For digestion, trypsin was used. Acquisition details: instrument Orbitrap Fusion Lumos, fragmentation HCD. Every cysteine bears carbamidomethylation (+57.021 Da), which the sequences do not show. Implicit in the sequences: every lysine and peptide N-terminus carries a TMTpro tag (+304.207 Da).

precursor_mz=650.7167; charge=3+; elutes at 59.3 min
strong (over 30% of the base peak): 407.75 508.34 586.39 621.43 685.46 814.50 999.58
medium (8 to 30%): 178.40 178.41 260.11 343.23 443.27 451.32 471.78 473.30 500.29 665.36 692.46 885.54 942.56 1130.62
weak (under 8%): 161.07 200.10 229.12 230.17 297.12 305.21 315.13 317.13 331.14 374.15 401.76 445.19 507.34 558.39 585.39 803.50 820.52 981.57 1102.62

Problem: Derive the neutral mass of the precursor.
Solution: The neutral mass is 1949.128 Da, from (m/z − 1.00728) × 3.

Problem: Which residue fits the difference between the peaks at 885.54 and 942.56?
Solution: With a residue mass of 57.02, glycine (G) matches the gap of 57.02.

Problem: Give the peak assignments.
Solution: y2 = 508.34, b3 = 586.39, y3 = 621.43, b8 = 999.58, b4 = 685.46, b5 = 814.50, y4 = 692.46, y1 = 451.32, b6 = 885.54, b7 = 942.56, b2 = 473.30, b9 = 1130.62, int MQ = 260.11, y5 = 820.52, y5-NH3 = 803.50, int VE = 229.12, int GMQ = 317.13, tag ion = 305.21, a3 = 558.39, int QA = 200.10, int GGMQ = 374.15, b8-H2O = 981.57, a9 = 1102.62, int EAGG = 315.13, int MQA = 331.14

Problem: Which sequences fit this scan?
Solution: PAIVEAGGMQALGK
Conf.: very high

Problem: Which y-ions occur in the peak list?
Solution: y1, y2, y3, y4 and y5.

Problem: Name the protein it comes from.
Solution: Junction plakoglobin (JUP, P14923), residues 346 to 359.

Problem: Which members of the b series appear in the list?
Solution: b2, b3, b4, b5, b6, b7, b8 and b9.